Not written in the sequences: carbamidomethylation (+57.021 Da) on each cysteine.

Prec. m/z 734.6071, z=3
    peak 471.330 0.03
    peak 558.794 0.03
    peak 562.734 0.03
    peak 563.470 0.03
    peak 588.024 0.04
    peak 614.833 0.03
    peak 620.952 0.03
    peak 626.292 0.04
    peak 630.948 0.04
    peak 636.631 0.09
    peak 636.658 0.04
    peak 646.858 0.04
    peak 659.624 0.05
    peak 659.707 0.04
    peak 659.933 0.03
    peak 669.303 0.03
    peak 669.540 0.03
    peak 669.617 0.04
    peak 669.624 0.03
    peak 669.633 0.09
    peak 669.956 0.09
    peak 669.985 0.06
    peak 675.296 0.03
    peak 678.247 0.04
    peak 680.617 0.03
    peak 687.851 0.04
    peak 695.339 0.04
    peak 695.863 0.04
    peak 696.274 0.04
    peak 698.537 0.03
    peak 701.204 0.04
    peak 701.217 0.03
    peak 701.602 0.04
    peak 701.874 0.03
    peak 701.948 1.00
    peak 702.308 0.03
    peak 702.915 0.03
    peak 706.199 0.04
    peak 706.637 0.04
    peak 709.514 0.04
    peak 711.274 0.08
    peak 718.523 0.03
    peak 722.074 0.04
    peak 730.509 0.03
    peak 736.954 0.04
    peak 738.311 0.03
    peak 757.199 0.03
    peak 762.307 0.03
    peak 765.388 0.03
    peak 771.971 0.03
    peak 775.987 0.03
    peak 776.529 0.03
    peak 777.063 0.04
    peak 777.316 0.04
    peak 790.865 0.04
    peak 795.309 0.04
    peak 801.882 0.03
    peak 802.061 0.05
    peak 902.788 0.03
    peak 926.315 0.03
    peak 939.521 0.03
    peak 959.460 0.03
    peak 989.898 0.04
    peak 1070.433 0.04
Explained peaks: 471.330 = y4; 614.833 = y10²⁺; 659.933 = y17³⁺; 701.948 = p-H3PO4³⁺; 765.388 = y13²⁺; 959.460 = y8
Interpretation: GS(ph)GGS(ph)S(ph)GDELREDDEPVKK
Estimated confidence: 30%
Next best: another sequence or form, probability 70%

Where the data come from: Material from Homo sapiens was analysed. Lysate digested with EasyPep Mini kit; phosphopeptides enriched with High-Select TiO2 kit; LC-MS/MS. Experimental condition: strain: HEK293T; material: cell lysate; extract: TiO2 phosphopeptide enrichment. Enzyme: trypsin.